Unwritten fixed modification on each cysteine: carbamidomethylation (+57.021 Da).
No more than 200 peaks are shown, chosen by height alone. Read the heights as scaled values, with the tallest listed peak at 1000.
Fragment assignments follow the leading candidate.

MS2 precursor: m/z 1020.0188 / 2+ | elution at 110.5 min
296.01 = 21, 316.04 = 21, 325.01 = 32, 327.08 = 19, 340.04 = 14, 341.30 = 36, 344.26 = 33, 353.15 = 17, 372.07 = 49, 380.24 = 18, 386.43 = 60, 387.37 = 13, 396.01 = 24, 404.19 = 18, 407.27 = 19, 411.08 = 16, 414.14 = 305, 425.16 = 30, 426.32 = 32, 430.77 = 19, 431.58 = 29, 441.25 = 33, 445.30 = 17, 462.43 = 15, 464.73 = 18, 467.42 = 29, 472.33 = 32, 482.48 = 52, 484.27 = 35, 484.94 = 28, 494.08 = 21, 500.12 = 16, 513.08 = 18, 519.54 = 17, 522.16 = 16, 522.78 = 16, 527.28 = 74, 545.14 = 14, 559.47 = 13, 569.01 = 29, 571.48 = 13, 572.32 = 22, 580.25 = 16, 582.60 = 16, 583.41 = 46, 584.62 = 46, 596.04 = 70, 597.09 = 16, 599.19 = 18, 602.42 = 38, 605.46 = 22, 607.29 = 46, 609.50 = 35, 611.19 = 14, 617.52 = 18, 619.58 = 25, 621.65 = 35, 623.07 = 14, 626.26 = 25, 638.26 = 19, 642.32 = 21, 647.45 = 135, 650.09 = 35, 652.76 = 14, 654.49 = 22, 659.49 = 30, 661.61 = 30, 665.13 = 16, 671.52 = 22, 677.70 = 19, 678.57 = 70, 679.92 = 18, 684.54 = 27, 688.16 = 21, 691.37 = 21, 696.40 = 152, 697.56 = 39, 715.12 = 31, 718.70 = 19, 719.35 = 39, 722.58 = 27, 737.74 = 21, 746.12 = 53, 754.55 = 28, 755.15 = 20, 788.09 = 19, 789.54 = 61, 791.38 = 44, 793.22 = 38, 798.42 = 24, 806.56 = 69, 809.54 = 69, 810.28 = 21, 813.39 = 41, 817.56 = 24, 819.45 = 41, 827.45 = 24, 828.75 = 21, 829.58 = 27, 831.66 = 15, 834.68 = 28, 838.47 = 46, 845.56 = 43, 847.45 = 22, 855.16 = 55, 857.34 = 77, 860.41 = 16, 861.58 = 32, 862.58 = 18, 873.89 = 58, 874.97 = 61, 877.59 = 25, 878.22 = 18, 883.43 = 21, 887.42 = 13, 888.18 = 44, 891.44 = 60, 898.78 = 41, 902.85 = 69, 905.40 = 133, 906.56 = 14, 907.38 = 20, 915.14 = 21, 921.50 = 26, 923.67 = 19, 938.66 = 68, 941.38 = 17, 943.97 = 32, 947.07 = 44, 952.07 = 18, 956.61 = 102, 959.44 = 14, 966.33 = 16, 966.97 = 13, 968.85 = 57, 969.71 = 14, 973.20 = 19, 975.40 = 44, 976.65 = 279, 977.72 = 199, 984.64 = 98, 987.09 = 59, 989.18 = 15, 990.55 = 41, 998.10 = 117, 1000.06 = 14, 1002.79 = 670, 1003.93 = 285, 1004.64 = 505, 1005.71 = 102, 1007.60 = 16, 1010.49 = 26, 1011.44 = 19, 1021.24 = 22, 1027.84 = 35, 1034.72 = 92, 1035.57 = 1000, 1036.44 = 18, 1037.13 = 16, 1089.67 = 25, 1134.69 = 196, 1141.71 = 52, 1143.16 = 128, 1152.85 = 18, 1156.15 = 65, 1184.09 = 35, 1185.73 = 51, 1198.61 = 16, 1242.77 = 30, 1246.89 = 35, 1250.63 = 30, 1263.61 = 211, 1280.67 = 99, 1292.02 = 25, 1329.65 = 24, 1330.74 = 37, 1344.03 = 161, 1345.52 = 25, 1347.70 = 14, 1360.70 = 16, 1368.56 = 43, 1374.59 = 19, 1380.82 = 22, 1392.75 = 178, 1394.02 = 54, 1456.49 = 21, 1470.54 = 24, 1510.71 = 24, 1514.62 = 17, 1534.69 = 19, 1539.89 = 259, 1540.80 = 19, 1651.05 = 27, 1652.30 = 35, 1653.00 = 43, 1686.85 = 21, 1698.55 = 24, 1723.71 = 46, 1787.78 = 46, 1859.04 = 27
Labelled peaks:
  583.41 y5
  696.40 y6 +L
  809.54 y7 +L
  1035.57 y9 +PE
  1134.69 y10 +V
  1263.61 y11 +E
  1392.75 y12 +E
  1539.89 y13 +F
  1653.00 y14 +L
  647.45 b5
  905.40 b7 +EE
  1004.64 b8 +V
  1686.85 b14
  921.50 y8-NH3
  472.33 a4
  697.56 y6 iso1
  906.56 b7 iso1
  1005.71 b8 iso1
  1036.44 y9 iso1
  1540.80 y13 iso1
Likeliest peptide: WEALFEEVPELLTEAEK[+6.0201]
Confidence in the match: high, 99%
PTMs: a heavy SILAC label on K17; Chemical formula: C88[13C]6H141N19O31; Calculated monoisotopic mass: 2038.0242 Da; Precursor error: -0.6 ppm; Share of listed intensity explained: 30%; Species: Mus musculus; Measured neutral mass: 2038.023 Da; Order not shown by the fragments: W1-A3, P9-E10, T13-E14, A15-K17

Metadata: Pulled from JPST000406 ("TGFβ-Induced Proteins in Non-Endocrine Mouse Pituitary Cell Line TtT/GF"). Source species: Mus musculus. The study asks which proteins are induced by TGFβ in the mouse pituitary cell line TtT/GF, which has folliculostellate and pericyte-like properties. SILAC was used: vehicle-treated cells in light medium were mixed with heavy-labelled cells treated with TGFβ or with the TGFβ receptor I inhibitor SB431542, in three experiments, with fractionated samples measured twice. Recorded for this sample: strain: TtT/GF; material: cultured cells; silac mix: vehicle (light) and SB431542 TGFβ receptor I inhibitor (heavy); fraction: fraction 1. The proteins had been digested by trypsin. Analysis was carried out on LTQ Orbitrap. Low-resolution MS/MS; allow 0.5 m/z on fragment masses.